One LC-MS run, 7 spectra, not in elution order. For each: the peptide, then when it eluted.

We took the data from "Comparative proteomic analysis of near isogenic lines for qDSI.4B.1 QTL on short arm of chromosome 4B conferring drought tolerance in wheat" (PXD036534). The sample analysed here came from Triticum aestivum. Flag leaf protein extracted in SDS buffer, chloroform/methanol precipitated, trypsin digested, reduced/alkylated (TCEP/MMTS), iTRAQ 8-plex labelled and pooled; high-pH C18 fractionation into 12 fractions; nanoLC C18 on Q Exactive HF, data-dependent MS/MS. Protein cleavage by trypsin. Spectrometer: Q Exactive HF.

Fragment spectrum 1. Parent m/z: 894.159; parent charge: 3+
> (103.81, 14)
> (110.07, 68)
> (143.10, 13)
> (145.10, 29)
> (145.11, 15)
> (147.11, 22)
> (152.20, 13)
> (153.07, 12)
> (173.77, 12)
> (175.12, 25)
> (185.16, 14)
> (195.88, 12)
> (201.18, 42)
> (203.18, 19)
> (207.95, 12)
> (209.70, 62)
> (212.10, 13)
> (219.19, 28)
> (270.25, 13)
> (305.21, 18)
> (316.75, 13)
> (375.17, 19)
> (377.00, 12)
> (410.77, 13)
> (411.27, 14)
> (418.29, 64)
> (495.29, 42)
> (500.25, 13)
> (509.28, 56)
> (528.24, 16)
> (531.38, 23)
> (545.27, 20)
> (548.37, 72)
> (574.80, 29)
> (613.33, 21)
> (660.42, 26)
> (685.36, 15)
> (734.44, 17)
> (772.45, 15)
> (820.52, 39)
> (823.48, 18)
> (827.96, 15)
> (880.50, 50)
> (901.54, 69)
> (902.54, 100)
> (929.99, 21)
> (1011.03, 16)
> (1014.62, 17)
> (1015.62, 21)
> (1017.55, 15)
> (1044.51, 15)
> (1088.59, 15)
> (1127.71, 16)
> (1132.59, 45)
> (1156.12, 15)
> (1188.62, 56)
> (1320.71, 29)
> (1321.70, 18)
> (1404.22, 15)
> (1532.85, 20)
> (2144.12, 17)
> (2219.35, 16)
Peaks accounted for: imm. H = 110.07, y1 = 175.12, whole tag = 305.21, y4++ = 410.77, y4++ iso1 = 411.27, b1 = 418.29, b6++ = 509.28, b2 = 531.38, b7++ = 574.80, b3 = 660.42, y4 = 820.52, b4 = 823.48, b5 = 880.50, y14++ = 1011.03, b6 = 1017.55, y8 = 1320.71, y10 = 1532.85
Candidate: (+304.21)-LLEYGHMLVQEQDNVK(+304.21)R (very high, 99%)
Recorded at 60.8 min

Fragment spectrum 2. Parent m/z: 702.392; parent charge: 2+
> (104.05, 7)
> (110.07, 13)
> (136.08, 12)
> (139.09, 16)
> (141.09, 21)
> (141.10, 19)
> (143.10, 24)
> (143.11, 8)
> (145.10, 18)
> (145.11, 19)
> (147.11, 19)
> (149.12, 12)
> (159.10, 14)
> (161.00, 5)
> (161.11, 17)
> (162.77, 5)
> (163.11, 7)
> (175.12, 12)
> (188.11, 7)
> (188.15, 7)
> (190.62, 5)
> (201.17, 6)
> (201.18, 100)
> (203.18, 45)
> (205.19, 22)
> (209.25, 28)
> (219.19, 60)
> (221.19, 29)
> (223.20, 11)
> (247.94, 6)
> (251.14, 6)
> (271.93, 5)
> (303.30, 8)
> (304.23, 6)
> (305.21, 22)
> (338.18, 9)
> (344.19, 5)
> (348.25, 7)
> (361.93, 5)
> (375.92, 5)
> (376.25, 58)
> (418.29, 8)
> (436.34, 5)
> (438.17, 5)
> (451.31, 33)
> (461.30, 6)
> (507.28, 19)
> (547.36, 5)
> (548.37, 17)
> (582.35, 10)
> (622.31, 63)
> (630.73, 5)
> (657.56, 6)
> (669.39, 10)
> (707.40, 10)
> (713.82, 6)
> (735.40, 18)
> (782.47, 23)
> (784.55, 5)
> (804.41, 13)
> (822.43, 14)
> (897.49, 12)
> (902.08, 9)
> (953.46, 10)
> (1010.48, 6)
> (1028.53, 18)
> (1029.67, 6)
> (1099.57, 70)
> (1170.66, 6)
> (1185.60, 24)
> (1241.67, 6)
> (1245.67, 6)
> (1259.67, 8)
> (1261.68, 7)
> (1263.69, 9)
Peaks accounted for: imm. M = 104.05, whole tag = 305.21, a1 = 348.25, b1 = 376.25, y1 = 451.31, b2 = 507.28, y2 = 582.35, b3 = 622.31, y3 = 669.39, a4 = 707.40, b4 = 735.40, y4 = 782.47, b5-H2O = 804.41, b5 = 822.43, y5 = 897.49, b6 = 953.46, y6 = 1028.53
Candidate: (+304.21)-AMDLSMK(+304.21) (very high, 99%)
Recorded at 37.0 min

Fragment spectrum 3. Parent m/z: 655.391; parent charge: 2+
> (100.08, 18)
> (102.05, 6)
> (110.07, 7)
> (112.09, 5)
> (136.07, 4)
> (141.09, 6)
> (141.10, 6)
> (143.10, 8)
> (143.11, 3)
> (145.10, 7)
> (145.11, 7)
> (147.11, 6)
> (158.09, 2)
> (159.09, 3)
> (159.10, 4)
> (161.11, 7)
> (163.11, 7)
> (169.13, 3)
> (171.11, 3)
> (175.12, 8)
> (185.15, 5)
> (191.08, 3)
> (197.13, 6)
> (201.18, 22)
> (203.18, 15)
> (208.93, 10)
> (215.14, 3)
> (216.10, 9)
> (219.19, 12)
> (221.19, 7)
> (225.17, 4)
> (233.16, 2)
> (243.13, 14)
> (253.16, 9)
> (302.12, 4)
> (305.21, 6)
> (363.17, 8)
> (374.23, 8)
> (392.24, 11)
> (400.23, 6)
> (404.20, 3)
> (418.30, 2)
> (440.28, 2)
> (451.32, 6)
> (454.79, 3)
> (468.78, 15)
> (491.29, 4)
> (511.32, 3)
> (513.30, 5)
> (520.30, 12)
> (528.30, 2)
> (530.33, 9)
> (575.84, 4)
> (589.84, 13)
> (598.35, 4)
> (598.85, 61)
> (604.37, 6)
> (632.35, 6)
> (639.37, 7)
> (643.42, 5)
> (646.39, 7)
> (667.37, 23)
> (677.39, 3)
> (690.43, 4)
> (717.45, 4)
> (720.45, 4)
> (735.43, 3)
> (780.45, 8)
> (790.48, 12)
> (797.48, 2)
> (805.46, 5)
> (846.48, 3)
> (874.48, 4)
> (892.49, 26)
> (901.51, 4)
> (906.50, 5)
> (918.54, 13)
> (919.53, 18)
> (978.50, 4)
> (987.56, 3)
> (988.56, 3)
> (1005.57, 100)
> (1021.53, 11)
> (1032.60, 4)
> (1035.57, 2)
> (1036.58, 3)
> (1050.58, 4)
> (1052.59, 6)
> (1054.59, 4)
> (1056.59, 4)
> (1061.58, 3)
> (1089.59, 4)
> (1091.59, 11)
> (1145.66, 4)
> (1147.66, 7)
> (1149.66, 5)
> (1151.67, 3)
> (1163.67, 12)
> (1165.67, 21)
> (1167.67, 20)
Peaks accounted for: imm. E = 102.05, imm. R-NH3 = 112.09, y2-H2O = 243.13, whole tag = 305.21, y3 = 374.23, b1 = 392.24, b5++ = 468.78, y4-NH3 = 513.30, b2 = 520.30, y4 = 530.33, b7++ = 589.84, a3 = 639.37, y5 = 643.42, parent-H2O++ = 646.39, b3 = 667.37, b4 = 780.45, y6 = 790.48, y7-NH3 = 901.51, y7 = 918.54, b5-NH3 = 919.53, b6-NH3 = 1032.60
Candidate: (+304.21)-SQFIRLEI (very high, 99%)
Recorded at 62.7 min

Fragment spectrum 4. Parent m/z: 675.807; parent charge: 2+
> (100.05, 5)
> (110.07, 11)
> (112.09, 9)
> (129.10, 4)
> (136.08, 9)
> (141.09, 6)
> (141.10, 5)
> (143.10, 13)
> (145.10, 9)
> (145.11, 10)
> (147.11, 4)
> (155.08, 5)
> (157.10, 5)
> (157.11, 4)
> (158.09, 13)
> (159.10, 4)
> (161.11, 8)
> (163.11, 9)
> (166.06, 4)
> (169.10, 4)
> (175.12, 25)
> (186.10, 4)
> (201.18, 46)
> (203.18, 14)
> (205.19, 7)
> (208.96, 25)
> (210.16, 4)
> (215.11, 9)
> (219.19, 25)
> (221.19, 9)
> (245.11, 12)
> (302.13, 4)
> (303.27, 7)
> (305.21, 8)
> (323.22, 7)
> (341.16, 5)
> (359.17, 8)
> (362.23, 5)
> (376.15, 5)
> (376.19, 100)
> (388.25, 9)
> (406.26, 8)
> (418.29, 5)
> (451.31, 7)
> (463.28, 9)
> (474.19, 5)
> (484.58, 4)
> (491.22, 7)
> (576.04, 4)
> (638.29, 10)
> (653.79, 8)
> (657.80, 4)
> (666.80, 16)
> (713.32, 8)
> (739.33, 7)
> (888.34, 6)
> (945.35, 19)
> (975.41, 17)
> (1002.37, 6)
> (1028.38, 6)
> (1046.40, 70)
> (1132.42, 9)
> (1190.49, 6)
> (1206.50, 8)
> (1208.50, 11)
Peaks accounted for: imm. R-NH3 = 112.09, y1-H2O = 157.11, y1-NH3 = 158.09, y1 = 175.12, y2-NH3 = 215.11, whole tag = 305.21, y4-NH3 = 359.17, y4 = 376.19, b1 = 406.26, b2 = 463.28, y5-NH3 = 474.19, y5 = 491.22, y6 = 638.29, parent-H2O++ = 666.80, b4 = 713.32, y7 = 739.33, y8 = 888.34, y9 = 945.35, b6 = 975.41
Candidate: (+304.21)-TGC(+45.99)TFDGSGR (very high, 99%)
Recorded at 30.5 min

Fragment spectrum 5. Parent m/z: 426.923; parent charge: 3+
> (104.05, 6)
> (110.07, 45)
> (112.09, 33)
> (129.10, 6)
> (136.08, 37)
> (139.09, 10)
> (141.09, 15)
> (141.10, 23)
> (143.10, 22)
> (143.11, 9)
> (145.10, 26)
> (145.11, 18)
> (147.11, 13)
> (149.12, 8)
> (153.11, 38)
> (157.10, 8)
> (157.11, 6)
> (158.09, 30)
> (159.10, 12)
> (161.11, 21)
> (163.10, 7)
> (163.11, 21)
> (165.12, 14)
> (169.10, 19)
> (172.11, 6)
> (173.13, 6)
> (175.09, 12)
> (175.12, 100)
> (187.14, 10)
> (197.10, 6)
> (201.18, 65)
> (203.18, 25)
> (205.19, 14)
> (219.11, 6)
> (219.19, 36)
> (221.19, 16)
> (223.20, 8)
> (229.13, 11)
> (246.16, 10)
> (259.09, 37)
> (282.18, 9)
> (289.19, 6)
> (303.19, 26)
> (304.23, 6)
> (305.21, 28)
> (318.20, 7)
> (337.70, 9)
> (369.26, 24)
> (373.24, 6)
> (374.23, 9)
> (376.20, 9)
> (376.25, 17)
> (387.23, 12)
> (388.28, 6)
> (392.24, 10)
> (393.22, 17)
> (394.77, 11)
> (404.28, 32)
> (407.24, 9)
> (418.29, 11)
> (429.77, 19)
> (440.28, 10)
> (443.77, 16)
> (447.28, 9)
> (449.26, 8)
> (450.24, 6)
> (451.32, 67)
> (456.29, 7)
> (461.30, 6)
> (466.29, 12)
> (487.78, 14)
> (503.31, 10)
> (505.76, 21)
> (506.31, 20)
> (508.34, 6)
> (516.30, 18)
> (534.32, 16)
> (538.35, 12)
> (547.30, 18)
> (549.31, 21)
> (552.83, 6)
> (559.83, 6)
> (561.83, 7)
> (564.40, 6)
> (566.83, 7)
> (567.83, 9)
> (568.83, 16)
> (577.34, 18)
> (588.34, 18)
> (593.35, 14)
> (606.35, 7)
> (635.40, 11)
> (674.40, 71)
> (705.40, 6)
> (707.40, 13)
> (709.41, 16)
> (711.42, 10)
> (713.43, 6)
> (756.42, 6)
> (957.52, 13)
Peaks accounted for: imm. R-NH3 = 112.09, y1-H2O = 157.11, y1-NH3 = 158.09, y1 = 175.12, y2-NH3 = 229.13, y2 = 246.16, PAI internal = 282.18, b3++ = 303.19, whole tag = 305.21, y6++ = 337.70, y3-NH3 = 376.20, b5++ = 387.23, b1 = 392.24, y3 = 393.22, y7-NH3++ = 407.24, b6++ = 443.77, b2 = 449.26, y4 = 506.31, b8++ = 552.83, y5 = 577.34, b3-NH3 = 588.34, y6 = 674.40, b5-NH3 = 756.42
Candidate: (+304.21)-SGRPAIFAR (very high, 99%)
Recorded at 24.3 min

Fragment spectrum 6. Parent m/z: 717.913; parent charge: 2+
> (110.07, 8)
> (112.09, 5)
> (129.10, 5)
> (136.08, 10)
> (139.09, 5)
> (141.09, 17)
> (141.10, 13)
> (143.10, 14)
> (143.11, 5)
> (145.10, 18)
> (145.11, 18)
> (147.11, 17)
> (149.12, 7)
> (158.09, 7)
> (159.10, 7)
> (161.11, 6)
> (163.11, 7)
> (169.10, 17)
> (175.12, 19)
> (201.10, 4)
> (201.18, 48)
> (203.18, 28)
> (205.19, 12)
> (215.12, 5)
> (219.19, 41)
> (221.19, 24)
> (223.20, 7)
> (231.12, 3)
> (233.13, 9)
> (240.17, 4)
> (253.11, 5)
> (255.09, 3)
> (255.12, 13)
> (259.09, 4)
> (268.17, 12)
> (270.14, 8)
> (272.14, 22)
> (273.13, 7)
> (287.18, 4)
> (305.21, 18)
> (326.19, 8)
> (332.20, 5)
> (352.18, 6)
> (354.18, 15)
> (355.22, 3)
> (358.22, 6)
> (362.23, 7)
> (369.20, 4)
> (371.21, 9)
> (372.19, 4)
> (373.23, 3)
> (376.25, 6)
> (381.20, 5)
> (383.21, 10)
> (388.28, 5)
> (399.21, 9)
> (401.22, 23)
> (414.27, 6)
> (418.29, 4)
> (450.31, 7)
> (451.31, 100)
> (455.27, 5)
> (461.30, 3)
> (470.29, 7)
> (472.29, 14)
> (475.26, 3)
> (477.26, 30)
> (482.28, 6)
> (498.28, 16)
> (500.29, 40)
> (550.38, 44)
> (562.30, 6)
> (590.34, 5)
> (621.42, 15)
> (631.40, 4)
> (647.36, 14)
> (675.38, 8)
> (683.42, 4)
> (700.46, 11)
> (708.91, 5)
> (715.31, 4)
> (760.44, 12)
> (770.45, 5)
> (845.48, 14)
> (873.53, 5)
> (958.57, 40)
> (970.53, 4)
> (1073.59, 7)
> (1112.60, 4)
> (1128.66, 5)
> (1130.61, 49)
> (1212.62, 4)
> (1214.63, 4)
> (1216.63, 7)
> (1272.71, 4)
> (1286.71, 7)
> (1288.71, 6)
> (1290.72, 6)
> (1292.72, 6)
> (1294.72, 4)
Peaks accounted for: imm. R-NH3 = 112.09, y1-NH3 = 158.09, y1 = 175.12, whole tag = 305.21, b1 = 362.23, y5 = 475.26, b2 = 477.26, y6 = 562.30, b3 = 590.34, b4 = 647.36, y7 = 675.38, parent-H2O++ = 708.91, b5 = 760.44, y8-H2O = 770.45, y9 = 845.48, b6 = 873.53, y10 = 958.57, y11 = 1073.59
Candidate: (+304.21)-GDLGILSTAAGR (very high, 99%)
Recorded at 46.9 min

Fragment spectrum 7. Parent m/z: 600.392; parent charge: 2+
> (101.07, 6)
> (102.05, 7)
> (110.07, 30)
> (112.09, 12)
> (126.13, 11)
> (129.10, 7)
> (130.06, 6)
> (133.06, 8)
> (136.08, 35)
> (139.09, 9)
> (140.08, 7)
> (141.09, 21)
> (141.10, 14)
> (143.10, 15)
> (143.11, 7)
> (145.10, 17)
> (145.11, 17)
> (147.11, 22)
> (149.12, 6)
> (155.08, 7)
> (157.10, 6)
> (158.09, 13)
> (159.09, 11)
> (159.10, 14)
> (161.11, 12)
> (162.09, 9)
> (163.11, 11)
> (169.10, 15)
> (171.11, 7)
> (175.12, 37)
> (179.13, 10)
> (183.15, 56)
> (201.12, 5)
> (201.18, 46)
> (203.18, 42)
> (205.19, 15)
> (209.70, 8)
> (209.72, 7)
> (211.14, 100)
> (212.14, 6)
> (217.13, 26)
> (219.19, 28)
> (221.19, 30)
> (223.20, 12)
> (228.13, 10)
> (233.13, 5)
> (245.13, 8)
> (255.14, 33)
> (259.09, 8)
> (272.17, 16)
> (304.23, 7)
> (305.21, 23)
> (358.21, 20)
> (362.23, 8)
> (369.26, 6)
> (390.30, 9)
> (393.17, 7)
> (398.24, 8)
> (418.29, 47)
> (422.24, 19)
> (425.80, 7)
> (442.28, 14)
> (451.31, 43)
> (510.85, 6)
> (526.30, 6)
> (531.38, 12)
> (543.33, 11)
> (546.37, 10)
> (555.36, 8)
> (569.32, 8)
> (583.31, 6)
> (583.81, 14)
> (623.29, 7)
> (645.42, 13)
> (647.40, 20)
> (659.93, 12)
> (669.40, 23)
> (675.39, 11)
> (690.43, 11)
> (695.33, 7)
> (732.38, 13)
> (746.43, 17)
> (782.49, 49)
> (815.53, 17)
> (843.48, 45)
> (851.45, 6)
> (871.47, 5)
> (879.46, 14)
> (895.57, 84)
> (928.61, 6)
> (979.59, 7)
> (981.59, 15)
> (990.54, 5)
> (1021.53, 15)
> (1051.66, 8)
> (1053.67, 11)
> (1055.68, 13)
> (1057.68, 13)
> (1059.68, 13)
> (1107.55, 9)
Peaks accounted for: imm. R-NH3 = 112.09, y1-NH3 = 158.09, y1 = 175.12, y2-NH3 = 255.14, y2 = 272.17, a1 = 390.30, b1 = 418.29, y4 = 442.28, b2 = 531.38, y5 = 555.36, b3 = 645.42, y6 = 669.40, y7 = 782.49, b5 = 815.53, b6 = 928.61
Candidate: (+304.21)-LINLGLPR (very high, 99%)
Recorded at 59.9 min